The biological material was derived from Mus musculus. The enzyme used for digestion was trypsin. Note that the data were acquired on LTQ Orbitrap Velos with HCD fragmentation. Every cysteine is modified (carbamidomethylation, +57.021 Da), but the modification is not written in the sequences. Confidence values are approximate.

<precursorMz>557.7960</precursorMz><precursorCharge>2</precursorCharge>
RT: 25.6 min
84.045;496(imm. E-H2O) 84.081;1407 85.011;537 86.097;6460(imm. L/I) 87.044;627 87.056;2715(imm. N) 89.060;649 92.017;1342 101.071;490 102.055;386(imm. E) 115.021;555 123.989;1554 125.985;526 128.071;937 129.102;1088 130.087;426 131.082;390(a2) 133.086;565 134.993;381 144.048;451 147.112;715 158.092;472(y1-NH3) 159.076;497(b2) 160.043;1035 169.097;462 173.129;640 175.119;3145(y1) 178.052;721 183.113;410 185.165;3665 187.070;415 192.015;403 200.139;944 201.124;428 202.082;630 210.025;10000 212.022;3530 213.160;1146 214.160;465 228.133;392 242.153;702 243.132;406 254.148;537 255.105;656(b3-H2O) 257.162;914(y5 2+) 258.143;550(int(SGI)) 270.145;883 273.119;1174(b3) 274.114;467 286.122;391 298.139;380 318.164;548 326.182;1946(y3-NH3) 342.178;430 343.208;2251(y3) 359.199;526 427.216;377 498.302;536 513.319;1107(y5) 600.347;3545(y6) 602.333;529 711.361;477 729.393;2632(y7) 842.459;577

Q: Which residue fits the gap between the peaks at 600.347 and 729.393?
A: Spacing 129.046 -> glutamate (E), residue mass 129.043.

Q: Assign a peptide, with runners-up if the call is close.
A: ASNLESGIPAR - 99%

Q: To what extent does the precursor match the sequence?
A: The calculated value is m/z 557.7962, and the resulting error is -0.3 ppm.

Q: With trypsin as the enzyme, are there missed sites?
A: No site was missed.

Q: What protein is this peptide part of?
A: Ig kappa chain V-III region PC 7769 (P01669), residues 55 to 65 (other genes whose proteins hold it: 10).